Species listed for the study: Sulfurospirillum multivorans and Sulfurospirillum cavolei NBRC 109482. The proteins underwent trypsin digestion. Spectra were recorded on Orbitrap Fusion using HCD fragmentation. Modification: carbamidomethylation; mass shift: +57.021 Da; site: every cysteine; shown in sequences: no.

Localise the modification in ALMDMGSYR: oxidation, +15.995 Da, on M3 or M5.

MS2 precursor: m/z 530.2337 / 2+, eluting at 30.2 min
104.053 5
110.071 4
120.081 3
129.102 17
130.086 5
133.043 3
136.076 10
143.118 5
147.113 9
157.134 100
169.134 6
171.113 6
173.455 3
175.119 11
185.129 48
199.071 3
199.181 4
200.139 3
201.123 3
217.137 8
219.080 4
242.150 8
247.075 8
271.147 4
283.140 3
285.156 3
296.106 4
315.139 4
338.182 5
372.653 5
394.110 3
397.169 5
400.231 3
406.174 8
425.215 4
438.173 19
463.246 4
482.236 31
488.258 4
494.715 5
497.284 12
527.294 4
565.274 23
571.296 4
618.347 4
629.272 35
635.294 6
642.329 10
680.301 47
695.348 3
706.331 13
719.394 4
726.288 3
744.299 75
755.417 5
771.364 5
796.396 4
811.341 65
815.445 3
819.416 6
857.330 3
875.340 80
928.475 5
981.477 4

y6++ at 372.653, y5+ at 629.272 and y6+ at 744.299: consistent with M5, not with M3. So it is M5: ALMDM(+15.99)GSYR.

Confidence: confident, 99%
Fragment assignments:
104.053,imm. M
136.076,imm. Y
157.134,a2+
175.119,y1+
185.129,b2+
219.080,MD-CO internal
247.075,MD internal
283.140,y5-CH4SO++
315.139,y5++
338.182,y2+
372.653,y6++
394.110,MDM(+15.99) internal
406.174,y7-CH4SO++
425.215,y3+
438.173,y7++
482.236,y4+
494.715,y8++
565.274,y5-CH4SO+
629.272,y5+
680.301,y6-CH4SO+
726.288,y6-H2O+
744.299,y6+
811.341,y7-CH4SO+
857.330,y7-H2O+
875.340,y7+